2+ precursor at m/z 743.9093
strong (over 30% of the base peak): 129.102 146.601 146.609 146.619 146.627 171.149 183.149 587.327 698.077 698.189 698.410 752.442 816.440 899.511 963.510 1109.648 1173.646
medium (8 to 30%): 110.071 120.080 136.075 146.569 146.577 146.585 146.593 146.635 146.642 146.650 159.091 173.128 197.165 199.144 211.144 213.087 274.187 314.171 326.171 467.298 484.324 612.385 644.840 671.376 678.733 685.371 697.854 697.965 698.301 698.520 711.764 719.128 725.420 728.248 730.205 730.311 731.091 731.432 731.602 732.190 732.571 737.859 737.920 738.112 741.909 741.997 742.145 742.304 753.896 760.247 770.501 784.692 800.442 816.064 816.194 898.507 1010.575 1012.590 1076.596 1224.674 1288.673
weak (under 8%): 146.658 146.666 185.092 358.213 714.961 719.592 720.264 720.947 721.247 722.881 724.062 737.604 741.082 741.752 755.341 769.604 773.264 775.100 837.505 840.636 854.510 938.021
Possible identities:
- VVDPLFGM(+15.99)QPIRV | very strong, 99%
Intensity explained: 37% | Protein match: Asparagine synthetase [glutamine-hydrolyzing] (ASNS, P08243)
Peak annotations:
120.080 immonium F
171.149 a2+
199.144 b2+
274.187 y2+
314.171 b3+
326.171 int(DPL)
358.213 int(PLF)
467.298 y4-NH3+
484.324 y4+
587.327 y10++
612.385 y5+
644.840 y11++
671.376 b6+
685.371 b12++
752.442 y7-CH4SO+
816.440 y7+
899.511 y8-CH4SO+
963.510 y8+
1012.590 y9-CH4SO+
1076.596 y9+
1109.648 y10-CH4SO+
1173.646 y10+
1224.674 y11-CH4SO+
1288.673 y11+

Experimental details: In terms of species, the sample is from Homo sapiens. The spectra come from peptides that were not subjected to protease digestion. Instrument: Orbitrap Fusion (fragmentation by HCD).